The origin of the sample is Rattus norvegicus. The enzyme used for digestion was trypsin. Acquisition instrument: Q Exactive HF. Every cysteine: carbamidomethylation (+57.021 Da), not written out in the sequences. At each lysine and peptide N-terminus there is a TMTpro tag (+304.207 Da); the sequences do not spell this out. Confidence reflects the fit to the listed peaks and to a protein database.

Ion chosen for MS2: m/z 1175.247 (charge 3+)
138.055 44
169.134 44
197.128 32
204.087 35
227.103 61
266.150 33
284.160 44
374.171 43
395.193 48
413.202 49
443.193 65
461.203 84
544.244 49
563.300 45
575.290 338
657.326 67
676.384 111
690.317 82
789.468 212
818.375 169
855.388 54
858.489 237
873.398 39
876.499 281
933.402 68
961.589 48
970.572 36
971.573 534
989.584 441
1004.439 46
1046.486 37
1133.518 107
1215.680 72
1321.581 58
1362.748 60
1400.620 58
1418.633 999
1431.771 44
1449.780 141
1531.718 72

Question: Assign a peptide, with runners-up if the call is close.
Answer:
1) EELISIPEFSPVSEMIPGMSLDQN[Deamidated]GTGNAR (prob. 99%)

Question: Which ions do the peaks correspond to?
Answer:
y6	575.29
y7	690.32
y8	818.38
y9	933.40
y10	1046.49
y11	1133.52
y13	1321.58
y14	1418.63
y15	1531.72
b2	563.30
b3	676.38
b4	789.47
b5	876.50
b6	989.58
b8	1215.68
b9	1362.75
b10	1449.78
y14-H2O	1400.62
b5-H2O	858.49
b6-H2O	971.57
b10-H2O	1431.77
a6	961.59
int. PV-CO	169.13
int. PV	197.13
int. PE	227.10
int. SPV-H2O	266.15
int. SPV	284.16
int. PEF	374.17
int. PVSE	413.20
int. PEFS	461.20
int. PVSEM	544.24
int. PEFSPV	657.33

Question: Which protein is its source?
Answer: MAP7 domain-containing protein 2 (Map7d2, D4A4L4), residues 686 to 715.